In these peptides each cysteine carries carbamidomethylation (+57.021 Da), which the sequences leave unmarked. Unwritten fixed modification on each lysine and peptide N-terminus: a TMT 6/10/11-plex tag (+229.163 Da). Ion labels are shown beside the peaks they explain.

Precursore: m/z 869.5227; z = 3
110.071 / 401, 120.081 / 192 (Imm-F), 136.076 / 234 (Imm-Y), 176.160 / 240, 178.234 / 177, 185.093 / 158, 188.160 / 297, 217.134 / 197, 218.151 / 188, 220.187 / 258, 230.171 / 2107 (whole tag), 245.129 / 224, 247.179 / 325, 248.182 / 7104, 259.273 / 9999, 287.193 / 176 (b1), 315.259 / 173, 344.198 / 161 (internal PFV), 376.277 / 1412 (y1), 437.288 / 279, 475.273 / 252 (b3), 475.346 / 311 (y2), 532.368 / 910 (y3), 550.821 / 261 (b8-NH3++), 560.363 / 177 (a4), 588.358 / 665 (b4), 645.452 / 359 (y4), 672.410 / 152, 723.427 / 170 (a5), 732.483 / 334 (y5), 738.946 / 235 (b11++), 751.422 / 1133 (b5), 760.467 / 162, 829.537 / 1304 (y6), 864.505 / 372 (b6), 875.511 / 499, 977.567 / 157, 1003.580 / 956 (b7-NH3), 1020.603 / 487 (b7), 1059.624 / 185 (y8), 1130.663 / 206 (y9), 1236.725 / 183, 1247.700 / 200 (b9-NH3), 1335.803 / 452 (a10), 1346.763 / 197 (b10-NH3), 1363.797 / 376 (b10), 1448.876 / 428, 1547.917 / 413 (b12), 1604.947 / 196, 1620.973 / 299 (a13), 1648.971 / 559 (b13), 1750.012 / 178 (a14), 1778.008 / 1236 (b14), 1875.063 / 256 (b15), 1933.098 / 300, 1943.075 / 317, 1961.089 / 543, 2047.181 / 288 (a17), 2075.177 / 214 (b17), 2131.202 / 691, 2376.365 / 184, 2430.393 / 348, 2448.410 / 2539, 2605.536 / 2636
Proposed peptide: GTSLYIRPFVIATEPSLGVK [0.90]
Molecular formula: C116[13C]8H202N26[15N]2O32; Matched intensity: 37%; Bond coverage: 16 of 19; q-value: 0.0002; Organism: Bacillus subtilis; Measured neutral mass: 2605.546 Da

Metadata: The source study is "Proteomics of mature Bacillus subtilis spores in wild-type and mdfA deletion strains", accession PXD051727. Material from Bacillus subtilis PY79 was analysed. The proteins were cleaved with trypsin. Instrument of acquisition: Orbitrap Fusion.